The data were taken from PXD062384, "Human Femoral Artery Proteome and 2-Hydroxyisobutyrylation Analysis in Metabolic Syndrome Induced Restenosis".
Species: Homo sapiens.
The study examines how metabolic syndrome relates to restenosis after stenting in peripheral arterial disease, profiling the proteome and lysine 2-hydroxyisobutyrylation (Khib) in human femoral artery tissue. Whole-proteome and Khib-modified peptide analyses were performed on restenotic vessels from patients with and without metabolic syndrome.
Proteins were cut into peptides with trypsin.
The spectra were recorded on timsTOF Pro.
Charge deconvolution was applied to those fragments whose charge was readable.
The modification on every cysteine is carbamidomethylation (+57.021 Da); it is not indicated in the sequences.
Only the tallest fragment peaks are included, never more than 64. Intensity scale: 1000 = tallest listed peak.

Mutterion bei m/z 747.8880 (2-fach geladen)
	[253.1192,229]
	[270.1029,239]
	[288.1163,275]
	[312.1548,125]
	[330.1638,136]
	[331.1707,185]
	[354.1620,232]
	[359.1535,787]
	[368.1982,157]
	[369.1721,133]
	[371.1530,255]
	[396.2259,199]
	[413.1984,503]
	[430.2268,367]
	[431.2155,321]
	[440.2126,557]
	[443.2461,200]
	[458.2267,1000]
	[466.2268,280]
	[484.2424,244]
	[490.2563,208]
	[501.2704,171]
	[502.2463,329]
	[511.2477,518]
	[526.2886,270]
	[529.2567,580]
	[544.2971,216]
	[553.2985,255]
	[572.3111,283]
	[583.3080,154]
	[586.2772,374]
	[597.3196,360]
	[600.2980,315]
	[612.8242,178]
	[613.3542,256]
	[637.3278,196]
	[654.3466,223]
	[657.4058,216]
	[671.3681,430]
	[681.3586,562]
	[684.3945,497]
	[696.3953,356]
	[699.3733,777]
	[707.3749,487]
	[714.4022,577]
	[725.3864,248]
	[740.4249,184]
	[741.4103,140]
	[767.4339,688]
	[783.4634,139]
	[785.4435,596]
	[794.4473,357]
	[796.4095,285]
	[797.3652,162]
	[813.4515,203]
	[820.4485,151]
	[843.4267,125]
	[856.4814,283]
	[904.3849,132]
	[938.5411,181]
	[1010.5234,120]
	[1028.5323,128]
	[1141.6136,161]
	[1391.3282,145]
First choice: GTEAVAGILSEITAY
Posterior probability: 99%
PTMs: none | Formula: C66H107N15O24 | Theoretical neutral mass: 1493.7613 Da | Precursor mass error: +0.1 ppm | Bonds covered: 9 of 14 | Protein match: Protein Z-dependent protease inhibitor (SERPINA10, Q9UK55) | Residues: 394-408 | Protein's organism: Homo sapiens | Precursor neutral mass: 1493.761 Da | Order not fixed by the main ion series: G1-E3, L9-E11, A14-Y15
Interpreted peaks: 458.2267 -> b5; 359.1535 -> b4; 699.3733 -> b8; 529.2567 -> b6; 681.3586 -> b8-H2O; 440.2126 -> b5-H2O; 511.2477 -> b6-H2O; 671.3681 -> a8; 586.2772 -> b7; 430.2268 -> a5; 794.4473 -> b9-H2O; 431.2155 -> internal-SEIT; 796.4095 -> y7; 288.1163 -> b3; 354.1620 -> y3; 253.1192 -> y2; 501.2704 -> a6; 1141.6136 -> b12; 330.1638 -> internal-LSE; 1028.5323 -> b11; 312.1548 -> internal-LSE-H2O; 1010.5234 -> b11-H2O